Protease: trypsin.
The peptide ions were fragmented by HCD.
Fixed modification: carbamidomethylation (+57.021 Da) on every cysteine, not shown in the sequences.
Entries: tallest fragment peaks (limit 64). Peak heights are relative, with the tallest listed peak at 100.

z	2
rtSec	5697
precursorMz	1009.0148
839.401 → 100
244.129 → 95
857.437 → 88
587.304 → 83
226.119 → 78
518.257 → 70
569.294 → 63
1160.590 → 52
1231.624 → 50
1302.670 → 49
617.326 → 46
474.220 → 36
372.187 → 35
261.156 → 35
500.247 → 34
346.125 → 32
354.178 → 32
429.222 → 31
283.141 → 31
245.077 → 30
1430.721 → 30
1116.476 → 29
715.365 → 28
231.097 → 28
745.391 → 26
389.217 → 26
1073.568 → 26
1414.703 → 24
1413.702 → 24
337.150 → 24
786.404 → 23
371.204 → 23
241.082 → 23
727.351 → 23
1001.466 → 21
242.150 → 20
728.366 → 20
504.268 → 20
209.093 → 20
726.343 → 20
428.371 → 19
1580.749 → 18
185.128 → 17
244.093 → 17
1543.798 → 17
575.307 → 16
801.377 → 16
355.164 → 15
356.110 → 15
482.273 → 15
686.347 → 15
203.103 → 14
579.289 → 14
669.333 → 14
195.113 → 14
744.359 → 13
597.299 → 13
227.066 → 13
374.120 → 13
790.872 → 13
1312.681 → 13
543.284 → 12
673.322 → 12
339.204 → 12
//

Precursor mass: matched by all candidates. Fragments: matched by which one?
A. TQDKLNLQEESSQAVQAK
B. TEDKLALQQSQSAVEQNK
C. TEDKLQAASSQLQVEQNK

Option C.

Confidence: 0.99
Peak assignments: 203.103 = a2, 227.066 = int ED-H2O, 231.097 = b2, 242.150 = int LQ, 244.129 = y2-NH3, 245.077 = int ED, 261.156 = y2, 346.125 = b3, 371.204 = y3-H2O, 372.187 = y3-NH3, 389.217 = y3, 474.220 = b4, 500.247 = y4-H2O, 518.257 = y4, 569.294 = b5-H2O, 587.304 = b5, 617.326 = y5, 715.365 = b6, 728.366 = y6-NH3, 745.391 = y6, 786.404 = b7, 857.437 = b8, 1073.568 = y9, 1160.590 = y10, 1231.624 = y11, 1302.670 = y12, 1413.702 = y13-NH3, 1414.703 = y13-NH3 isotope, 1430.721 = y13, 1543.798 = y14